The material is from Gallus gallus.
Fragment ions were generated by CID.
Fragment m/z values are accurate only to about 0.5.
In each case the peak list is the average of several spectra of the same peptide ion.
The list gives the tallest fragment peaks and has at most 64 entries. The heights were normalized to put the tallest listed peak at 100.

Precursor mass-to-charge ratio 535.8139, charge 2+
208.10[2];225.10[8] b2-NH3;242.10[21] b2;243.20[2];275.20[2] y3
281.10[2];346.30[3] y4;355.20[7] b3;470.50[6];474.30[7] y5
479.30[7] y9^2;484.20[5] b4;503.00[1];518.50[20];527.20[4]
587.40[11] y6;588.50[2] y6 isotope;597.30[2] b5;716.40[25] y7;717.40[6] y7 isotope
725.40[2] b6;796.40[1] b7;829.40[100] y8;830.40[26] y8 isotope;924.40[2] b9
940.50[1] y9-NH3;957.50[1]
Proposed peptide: IQLEIQAGAK, firm
Calculated mass: 1069.6132 Da; Share of listed intensity explained: 86%; Bonds covered: 8 of 9